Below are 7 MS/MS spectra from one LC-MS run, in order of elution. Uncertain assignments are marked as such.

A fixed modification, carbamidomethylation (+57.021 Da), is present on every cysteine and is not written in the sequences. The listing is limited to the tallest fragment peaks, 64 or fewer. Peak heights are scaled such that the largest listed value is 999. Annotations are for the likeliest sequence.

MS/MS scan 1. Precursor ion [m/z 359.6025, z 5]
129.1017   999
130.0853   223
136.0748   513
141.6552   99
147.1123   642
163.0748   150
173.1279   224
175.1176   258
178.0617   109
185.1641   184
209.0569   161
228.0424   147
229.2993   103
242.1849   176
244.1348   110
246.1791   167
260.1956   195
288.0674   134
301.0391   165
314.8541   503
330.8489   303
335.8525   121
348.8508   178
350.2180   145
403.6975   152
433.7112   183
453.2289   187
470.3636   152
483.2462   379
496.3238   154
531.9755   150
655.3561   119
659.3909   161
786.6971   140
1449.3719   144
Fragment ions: no assignments
Top candidate: none found

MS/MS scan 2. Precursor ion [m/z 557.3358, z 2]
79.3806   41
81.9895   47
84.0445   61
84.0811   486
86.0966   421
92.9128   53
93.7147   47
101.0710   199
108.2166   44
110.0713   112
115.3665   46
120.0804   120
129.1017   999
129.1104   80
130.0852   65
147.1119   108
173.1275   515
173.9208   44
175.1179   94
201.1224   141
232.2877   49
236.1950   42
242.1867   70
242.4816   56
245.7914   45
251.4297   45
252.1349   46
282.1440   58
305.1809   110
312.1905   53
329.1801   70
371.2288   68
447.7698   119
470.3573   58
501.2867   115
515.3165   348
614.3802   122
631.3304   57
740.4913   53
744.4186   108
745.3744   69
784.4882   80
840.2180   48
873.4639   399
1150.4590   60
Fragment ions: no assignments
Top candidate: unassigned

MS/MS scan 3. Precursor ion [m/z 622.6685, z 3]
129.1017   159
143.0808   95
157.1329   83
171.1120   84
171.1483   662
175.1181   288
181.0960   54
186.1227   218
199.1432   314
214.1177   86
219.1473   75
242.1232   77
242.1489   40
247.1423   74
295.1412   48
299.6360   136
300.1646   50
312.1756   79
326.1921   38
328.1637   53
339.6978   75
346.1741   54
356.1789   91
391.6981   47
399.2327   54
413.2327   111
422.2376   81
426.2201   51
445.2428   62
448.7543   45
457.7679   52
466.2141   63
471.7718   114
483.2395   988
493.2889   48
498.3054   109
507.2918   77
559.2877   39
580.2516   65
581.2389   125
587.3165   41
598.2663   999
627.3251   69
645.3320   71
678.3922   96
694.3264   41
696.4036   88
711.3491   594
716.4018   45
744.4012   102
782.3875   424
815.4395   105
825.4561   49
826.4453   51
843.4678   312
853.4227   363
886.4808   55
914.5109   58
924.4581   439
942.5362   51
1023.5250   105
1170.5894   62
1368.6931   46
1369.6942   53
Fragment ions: no assignments
Top candidate: no confident match

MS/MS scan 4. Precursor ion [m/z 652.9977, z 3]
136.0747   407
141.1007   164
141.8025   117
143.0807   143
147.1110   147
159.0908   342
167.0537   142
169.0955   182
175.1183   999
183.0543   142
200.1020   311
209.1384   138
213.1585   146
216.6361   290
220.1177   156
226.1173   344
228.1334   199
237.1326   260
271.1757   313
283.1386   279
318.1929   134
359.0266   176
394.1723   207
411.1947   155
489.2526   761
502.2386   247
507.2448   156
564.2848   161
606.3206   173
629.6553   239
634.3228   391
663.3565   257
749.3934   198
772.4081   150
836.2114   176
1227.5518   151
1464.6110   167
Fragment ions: no assignments
Top candidate: unidentified

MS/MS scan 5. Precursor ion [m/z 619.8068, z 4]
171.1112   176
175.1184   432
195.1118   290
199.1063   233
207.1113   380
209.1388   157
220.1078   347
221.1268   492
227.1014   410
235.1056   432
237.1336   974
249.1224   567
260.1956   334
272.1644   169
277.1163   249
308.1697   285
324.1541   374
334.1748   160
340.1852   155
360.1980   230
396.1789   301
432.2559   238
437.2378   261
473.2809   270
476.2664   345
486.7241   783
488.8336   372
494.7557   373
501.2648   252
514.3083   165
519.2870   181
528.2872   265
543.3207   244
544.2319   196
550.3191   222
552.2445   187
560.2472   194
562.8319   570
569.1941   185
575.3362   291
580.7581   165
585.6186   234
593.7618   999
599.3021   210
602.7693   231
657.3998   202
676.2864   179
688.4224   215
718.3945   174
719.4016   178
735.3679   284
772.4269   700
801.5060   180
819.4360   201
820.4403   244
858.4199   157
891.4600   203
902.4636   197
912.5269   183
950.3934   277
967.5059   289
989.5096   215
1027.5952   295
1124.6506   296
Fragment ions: no assignments
Top candidate: no peptide assigned

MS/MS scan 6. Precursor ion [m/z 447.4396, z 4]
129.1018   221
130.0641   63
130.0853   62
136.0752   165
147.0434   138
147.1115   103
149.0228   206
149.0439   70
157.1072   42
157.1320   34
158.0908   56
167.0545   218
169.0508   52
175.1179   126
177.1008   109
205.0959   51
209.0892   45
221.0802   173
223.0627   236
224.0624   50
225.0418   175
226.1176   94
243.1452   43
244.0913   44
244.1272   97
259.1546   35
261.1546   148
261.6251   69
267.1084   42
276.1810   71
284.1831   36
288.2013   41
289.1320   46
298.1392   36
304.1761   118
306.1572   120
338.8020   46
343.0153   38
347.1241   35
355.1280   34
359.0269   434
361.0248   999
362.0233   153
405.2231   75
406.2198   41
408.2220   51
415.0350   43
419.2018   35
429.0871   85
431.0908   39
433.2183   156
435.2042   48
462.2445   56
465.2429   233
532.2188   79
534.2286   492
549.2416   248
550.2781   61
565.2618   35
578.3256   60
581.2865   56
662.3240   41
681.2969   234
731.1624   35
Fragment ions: no assignments
Top candidate: unassigned
Seems to contain ions of: RFDDFLNEMR, 3+, precursor 448.21. Ions: y1 175.1179, b2 304.1761, y2 306.1572, b3 419.2018, y3 435.2042, b4 534.2286, y4 549.2416, b5 681.2969

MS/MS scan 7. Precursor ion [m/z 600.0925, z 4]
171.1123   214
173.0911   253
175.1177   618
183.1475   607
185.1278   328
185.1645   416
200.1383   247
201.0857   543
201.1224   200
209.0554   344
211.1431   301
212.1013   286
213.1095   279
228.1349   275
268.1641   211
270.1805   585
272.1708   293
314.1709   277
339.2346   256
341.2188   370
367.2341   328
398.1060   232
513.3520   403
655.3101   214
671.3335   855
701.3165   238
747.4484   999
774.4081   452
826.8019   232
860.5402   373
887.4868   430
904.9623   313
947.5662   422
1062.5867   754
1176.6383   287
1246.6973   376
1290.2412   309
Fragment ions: no assignments
Top candidate: no reliable match
Seems to contain ions of: NKEEGLPIGVIAIDSIFSPIKR, 4+, precursor 599.84. Ions: y1 175.1177, y4 513.3520, b6 671.3335, y6 747.4484, y7 860.5402, y8 947.5662

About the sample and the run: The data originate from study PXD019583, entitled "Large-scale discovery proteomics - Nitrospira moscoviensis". Sampled organism(s): Nitrospira moscoviensis. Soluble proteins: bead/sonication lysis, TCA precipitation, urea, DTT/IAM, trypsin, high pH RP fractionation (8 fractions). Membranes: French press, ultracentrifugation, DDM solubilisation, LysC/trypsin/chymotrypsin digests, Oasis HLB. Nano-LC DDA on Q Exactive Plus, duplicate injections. Sample conditions: run type: fraction series; strain: M-1; genome: NZ_CP011801.1; material: cells; medium: NOB mineral salts medium with nitrite; setting: membrane bioreactor, steady state; extract: soluble protein fraction, high pH reversed-phase fractionated; fraction: high pH fraction 6. The protein sample was treated with trypsin for digestion.